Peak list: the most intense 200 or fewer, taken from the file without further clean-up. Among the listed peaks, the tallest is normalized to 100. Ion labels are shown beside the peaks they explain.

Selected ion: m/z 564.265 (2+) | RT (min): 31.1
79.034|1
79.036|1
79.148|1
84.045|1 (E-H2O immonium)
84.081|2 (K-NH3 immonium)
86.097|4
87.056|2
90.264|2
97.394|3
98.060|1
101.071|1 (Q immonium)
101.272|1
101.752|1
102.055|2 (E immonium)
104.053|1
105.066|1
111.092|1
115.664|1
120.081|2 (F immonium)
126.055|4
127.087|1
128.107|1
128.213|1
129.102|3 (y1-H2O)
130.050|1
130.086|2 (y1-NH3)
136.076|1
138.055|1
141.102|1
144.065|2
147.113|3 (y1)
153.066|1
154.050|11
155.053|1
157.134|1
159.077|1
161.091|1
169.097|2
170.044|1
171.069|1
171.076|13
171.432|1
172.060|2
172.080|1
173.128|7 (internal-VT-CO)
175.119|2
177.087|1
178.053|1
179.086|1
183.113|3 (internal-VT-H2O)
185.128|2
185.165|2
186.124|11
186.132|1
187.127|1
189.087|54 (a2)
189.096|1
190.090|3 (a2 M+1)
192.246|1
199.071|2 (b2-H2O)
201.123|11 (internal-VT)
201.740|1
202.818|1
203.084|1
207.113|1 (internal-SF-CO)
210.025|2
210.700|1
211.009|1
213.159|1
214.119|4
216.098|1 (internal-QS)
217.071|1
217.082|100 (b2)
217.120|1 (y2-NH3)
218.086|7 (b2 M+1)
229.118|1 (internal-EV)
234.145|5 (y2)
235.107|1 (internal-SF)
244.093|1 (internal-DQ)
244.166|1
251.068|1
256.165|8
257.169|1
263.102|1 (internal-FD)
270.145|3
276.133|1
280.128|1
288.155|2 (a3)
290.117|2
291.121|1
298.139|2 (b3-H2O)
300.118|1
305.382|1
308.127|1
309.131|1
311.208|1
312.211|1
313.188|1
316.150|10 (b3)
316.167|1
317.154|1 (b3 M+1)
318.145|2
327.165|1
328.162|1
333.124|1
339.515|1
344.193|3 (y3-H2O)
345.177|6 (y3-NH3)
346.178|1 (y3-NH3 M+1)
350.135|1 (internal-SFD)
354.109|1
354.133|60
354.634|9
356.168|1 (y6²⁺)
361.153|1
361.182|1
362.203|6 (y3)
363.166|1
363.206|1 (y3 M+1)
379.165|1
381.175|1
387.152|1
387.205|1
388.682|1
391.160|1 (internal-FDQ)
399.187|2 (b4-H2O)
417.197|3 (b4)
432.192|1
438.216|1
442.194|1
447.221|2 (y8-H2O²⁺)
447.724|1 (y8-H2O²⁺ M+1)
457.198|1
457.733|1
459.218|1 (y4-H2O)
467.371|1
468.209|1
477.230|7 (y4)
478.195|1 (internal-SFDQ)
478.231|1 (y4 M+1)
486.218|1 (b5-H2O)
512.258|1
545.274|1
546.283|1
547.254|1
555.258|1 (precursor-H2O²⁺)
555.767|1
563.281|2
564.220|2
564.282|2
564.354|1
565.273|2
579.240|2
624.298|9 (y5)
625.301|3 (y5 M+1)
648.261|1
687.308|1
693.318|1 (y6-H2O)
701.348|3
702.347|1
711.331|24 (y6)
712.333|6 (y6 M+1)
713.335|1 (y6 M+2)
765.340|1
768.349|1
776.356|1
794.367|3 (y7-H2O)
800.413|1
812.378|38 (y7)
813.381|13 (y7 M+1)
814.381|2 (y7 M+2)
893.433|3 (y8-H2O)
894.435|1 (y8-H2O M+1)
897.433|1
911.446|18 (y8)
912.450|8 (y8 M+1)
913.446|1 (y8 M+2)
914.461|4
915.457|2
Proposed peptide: SEVTSFDQSK (prob. 99%)
Formula: C47H74N12O20 | Theoretical neutral mass: 1126.5142 Da | Bonds covered: 8 of 9 | Stretches of unproven order: S1-E2

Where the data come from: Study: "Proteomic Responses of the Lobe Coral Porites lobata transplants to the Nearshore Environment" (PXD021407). Organism(s): Porites lobata. Experimental condition: material: coral fragment; extract: host S9 post-mitochondrial protein fraction, tryptic digest. Digestion protease: trypsin. The instrument was Q Exactive, and the fragmentation method was HCD.